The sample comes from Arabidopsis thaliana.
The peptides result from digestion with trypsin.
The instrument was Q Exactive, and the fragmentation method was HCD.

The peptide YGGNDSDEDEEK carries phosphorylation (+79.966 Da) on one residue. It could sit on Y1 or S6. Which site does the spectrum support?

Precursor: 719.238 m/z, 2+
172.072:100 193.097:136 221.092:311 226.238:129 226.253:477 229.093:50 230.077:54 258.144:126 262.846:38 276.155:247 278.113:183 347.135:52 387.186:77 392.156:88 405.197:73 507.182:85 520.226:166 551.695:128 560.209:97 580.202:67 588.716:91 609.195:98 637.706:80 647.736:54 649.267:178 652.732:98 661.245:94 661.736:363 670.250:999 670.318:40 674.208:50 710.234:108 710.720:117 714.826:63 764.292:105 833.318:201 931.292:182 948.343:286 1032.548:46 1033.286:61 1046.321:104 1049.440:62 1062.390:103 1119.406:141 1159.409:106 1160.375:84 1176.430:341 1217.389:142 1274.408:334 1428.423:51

The modification is assigned to S6: YGGNDS[Phospho]DEDEEK. Compatible with b2 at 221.092, b3 at 278.113 and y11 at 1274.408: S6. Not compatible: Y1.

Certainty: 0.99
Ions assigned:
- int GN, 172.072
- a2, 193.097
- b2, 221.092
- int GGN, 229.093
- int ND, 230.077
- y2-H2O, 258.144
- y2, 276.155
- b3, 278.113
- y3-H2O, 387.186
- b4, 392.156
- y3, 405.197
- b5, 507.182
- y4, 520.226
- y10-H3PO4(2+), 560.209
- y11-H3PO4(2+), 588.716
- y10(2+), 609.195
- y11(2+), 637.706
- y5, 649.267
- parent-H3PO4(2+), 670.250
- parent-H2O(2+), 710.234
- parent-NH3(2+), 710.720
- y6, 764.292
- y7-H3PO4, 833.318
- y7, 931.292
- y8-H3PO4, 948.343
- b9, 1033.286
- y8, 1046.321
- y9-H3PO4, 1062.390
- y10-H3PO4, 1119.406
- y11-H3PO4, 1176.430
- y10, 1217.389
- y11, 1274.408